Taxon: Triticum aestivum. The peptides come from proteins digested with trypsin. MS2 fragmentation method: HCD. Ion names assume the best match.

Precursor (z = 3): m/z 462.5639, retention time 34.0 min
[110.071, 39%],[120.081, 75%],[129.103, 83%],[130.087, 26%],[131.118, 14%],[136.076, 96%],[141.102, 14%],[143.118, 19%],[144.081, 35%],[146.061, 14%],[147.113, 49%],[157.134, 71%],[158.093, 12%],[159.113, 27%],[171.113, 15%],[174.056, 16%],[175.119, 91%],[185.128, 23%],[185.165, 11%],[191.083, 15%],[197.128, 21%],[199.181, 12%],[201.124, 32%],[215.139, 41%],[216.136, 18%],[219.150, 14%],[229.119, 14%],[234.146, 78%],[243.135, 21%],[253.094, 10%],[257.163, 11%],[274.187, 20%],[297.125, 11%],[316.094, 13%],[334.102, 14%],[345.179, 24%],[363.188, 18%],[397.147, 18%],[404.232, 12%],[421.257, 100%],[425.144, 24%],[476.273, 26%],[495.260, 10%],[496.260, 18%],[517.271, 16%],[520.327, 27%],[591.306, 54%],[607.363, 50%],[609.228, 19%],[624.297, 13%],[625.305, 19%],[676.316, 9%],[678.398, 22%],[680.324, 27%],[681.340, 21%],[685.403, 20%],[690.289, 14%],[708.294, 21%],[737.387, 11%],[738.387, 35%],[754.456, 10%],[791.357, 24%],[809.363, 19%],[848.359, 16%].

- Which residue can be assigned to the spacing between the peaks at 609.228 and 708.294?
  The interval measures 99.066 and matches valine (V), residue mass 99.068.

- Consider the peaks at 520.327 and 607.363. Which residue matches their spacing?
  Gap 87.036: serine (S), residue mass 87.032.

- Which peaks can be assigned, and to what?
  175.12,y1
274.19,y2
421.26,y3
520.33,y4
607.36,y5
678.40,y6
425.14,b4
609.23,b6
708.29,b7
158.09,y1-NH3
257.16,y2-NH3
404.23,y3-NH3
690.29,b7-H2O
848.36,b9-H2O
397.15,a4
345.18,internal SVAS
110.07,H immonium
120.08,F immonium

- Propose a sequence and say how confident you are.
  GDDHPSVASVFVR (0.99)

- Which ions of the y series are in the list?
  y1, y2, y3, y4, y5 and y6.

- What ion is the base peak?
  m/z 421.257 is y3: the last 3 residues (FVR), charge 1+.

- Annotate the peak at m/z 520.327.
  The peak at m/z 520.327 is the ion y4, which here means the last 4 residues (VFVR), charge 1+.